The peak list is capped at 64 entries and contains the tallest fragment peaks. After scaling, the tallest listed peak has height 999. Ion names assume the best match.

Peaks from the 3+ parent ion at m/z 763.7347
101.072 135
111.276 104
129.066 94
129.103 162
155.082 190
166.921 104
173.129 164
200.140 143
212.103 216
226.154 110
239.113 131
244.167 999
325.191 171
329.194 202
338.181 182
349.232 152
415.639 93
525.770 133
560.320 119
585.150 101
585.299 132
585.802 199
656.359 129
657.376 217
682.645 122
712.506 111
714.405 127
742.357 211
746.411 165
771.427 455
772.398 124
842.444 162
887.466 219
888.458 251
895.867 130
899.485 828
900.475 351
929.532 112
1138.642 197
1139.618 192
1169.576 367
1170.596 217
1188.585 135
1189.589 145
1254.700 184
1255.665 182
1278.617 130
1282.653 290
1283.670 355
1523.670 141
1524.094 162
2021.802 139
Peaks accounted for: y5 = 560.320; y6 +P = 657.376; y6++ = 329.194; y7 +G = 714.405; y8 +G = 771.427; y9 +A = 842.444; y10 +G = 899.485; b2 +GP = 155.082; b8 = 742.357; internal-GPG = 212.103; internal-PIN = 325.191; immonium Q = 101.072
Sequence: GPMTGGIQGPGPINIGAGGPPQGPR(+6) (90%)
Molecular formula: C92[13C]6H159N31O30S | Calculated monoisotopic mass: 2288.1791 Da | Precursor mass error: +1.4 ppm | Bond coverage: 8 of 24 | Protein match: Cleavage stimulation factor subunit 2 tau variant (CSTF2T, Q9H0L4) | Neutral mass: 2288.182 Da | Residues whose order the peaks leave open: G1-P2, M3-Q8, G9-I15, P21-R25

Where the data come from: Sample organism: Homo sapiens. Conditions of this sample: strain: SNU-1; material: cells; health: stomach cancer; fraction: fraction 7. Proteins were subjected to digestion with trypsin. Acquired on Q Exactive with HCD.